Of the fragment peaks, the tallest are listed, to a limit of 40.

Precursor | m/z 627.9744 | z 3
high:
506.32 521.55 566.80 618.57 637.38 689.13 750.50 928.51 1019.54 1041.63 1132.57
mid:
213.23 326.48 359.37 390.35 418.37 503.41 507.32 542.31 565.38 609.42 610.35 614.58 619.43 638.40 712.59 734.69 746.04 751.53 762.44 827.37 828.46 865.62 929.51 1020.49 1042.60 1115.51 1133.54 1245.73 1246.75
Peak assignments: 359.37 y3 +PSR | 506.32 y4 +F | 637.38 y5 +M | 750.50 y6 +I | 1019.54 b9 | 1132.57 b10 +L | 566.80 b10^2 | 1245.73 b11 +I | 689.13 b12^2 +M | 762.44 b13^2 +F | 614.58 b11-H2O^2 | 507.32 y4 M+1 | 638.40 y5 M+1 | 751.53 y6 M+1 | 1020.49 b9 M+1 | 1133.54 b10 M+1 | 1246.75 b11 M+1
Call: MTISDIDNELIMFPSR, probability 90%
Formula: C81H132N20O27S2
Explained intensity: 56%
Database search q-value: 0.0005
Measured neutral mass: 1880.901 Da

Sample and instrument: The study's record names Bathymodiolus thermophilus and Bathymodiolus azoricus. Recorded for this sample: material: gill tissue. Digestion: trypsin. Fragment m/z values are accurate only to about 0.5.